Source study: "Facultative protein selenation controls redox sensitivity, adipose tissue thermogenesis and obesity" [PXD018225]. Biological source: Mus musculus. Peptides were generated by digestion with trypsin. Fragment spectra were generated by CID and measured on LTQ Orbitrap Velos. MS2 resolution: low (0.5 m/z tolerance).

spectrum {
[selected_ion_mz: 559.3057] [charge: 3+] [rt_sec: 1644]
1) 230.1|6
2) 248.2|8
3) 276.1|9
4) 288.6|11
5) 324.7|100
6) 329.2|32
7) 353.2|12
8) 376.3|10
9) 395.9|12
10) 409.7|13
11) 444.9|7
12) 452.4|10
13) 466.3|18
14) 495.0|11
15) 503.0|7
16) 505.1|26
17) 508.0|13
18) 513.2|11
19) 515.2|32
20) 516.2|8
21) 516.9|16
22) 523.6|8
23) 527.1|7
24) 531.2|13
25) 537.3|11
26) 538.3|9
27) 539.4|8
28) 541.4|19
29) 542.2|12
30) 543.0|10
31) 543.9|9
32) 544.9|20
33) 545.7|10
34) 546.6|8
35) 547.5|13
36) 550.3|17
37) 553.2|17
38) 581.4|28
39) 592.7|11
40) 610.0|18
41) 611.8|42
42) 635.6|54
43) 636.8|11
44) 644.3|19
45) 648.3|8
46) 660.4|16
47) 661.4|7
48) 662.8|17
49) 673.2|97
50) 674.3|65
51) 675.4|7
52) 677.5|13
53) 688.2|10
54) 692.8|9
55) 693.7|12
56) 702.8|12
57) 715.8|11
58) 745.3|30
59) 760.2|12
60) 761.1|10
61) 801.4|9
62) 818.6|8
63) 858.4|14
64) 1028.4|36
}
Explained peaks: 329.2 [y3], 515.2 [y5], 644.3 [y6], 745.3 [y7], 858.4 [y8], 1028.4 [y10], 648.3 [b3], 324.7 [b3²⁺], 353.2 [b4²⁺], 818.6 [b5], 466.3 [b6²⁺], 516.9 [b7²⁺], 581.4 [b8²⁺], 610.0 [b9²⁺], 702.8 [b11²⁺], 801.4 [b5-NH3], 508.0 [b7-H2O²⁺], 516.2 [y5+i]
Peptide call: [+229.1629]-RFDGILTEGEGPR
Reliability: confident, 99%
Elemental formula: C70[13C]4H119N20[15N]O23; Theoretical neutral mass: 1674.8892 Da; Error: +3.6 ppm; Matched intensity: 36%; Bond coverage: 9 of 12; Taxon: Mus musculus; Measured neutral mass: 1674.895 Da; Peptide ends: one end was not made by the enzyme